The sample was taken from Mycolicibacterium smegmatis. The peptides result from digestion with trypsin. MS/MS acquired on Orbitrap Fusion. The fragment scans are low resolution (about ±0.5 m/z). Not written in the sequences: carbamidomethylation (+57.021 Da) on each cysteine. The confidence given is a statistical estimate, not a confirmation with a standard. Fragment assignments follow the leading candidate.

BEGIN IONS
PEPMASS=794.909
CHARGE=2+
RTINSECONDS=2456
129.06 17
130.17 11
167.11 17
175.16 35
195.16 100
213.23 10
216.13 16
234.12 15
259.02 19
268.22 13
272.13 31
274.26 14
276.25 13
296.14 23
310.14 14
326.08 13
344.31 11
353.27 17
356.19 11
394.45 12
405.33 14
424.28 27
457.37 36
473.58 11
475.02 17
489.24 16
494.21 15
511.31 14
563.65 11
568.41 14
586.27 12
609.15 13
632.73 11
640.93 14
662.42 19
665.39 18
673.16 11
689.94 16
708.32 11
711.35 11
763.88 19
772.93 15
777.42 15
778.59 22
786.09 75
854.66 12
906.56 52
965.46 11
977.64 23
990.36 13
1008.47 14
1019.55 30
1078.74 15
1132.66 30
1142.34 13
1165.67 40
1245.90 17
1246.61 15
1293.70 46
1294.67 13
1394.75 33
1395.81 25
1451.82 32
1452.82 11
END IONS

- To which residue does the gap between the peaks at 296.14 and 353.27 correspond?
  The two peaks differ by 57.13; this matches glycine (G), residue mass 57.02.

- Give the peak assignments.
  a2 (167.11) | y1 (175.16) | b2 (195.16) | a3 (268.22) | y2 (276.25) | b3 (296.14) | b4 (353.27) | b5 (424.28) | y9²⁺ (489.24) | b6 (511.31) | y6 (662.42) | b8-H2O (665.39) | precursor-H2O²⁺ (786.09) | y8 (906.56) | y9 (977.64) | y10 (1078.74) | y11 (1165.67) | y13 (1293.70) | y13 iso1 (1294.67) | y14 (1394.75) | y14 iso1 (1395.81) | y15 (1451.82) | y15 iso1 (1452.82)

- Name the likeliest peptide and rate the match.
  HGTGASTALMTATLTR, almost certain, 99%

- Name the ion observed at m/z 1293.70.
  m/z 1293.70 = y13; the last 13 residues (GASTALMTATLTR), charge 1+.

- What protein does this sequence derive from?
  GCN5-related N-acetyltransferase (MSMEI_2720, I7FKA4), residues 108 to 123.

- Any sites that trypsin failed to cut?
  Missed cleavages: none.